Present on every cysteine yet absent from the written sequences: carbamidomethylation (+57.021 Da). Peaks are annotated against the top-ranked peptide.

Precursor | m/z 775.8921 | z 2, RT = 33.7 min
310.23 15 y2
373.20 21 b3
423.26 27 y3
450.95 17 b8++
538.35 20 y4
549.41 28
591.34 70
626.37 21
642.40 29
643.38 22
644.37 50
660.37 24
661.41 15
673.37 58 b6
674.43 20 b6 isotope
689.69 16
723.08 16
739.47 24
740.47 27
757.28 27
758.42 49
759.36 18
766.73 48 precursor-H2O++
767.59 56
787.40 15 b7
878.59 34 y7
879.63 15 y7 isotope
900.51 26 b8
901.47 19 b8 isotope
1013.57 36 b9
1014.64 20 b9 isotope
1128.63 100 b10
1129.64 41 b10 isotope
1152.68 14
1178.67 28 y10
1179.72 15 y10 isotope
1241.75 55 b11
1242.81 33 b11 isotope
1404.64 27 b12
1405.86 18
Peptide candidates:
#1 RTDNADNLIDLYK: secure, 99%
Modifications: none; Error: -2.6 ppm; Matched intensity: 57%; Cleavages seen: 8 of 12; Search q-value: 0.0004; Protein: Glutamyl-tRNA(Gln) amidotransferase subunit A (gatA, O06491); Residues: 332-344; Organism: Bacillus subtilis; Measured neutral mass: 1549.770 Da; Peptide ends: one end was not made by the enzyme; Residues whose order the peaks leave open: R1-D3, N4-D6

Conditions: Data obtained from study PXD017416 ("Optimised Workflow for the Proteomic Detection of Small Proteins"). The biological source of the sample is Bacillus subtilis subsp. subtilis str. 168. Experimental condition: strain: 168 trp+; material: cells (intracellular proteins); extract: Lys-C digest; method: LTQ Orbitrap Elite, CID. Ion dissociation was performed by CID. Expect fragment mass errors of up to 0.5 m/z.